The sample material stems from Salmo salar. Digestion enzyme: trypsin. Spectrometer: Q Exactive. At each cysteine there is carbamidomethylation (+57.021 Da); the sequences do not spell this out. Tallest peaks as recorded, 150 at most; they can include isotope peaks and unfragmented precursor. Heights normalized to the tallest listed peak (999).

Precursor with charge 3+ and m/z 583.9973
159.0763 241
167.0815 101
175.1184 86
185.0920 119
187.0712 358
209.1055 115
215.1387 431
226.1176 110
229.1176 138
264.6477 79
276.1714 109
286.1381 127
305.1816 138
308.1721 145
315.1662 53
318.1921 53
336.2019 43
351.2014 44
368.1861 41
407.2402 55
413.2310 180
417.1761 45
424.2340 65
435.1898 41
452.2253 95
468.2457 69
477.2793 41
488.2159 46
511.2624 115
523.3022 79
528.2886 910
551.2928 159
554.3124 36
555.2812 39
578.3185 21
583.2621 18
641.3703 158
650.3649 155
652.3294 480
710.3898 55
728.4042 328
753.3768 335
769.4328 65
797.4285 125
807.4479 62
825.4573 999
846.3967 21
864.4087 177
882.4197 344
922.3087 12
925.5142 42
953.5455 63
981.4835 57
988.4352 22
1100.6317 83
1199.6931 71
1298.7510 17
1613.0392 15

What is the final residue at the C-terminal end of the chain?
R = arginine.

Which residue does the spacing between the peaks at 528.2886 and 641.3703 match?
Spacing 113.0817 -> leucine or isoleucine (L/I), residue mass 113.0841.

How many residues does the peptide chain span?
Its length is 15 residues.

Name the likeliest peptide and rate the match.
  DKAHVVFKPSLPQQR	0.99

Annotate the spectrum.
167.0815 internal-PS-H2O, 175.1184 y1, 185.0920 internal-PS, 226.1176 b2-H2O, 264.6477 y4^2, 276.1714 internal-FK, 308.1721 internal-AHV, 315.1662 b3, 336.2019 internal-HVV, 407.2402 internal-AHVV, 413.2310 y7^2, 452.2253 b4, 477.2793 y8^2, 511.2624 y4-NH3, 528.2886 y4, 551.2928 b5, 578.3185 precursor-NH3^3, 641.3703 y5, 650.3649 b6, 710.3898 y6-H2O, 728.4042 y6, 769.4328 a7, 797.4285 b7, 807.4479 y7-H2O, 825.4573 y7, 925.5142 b8, 953.5455 y8, 1100.6317 y9, 1199.6931 y10, 1298.7510 y11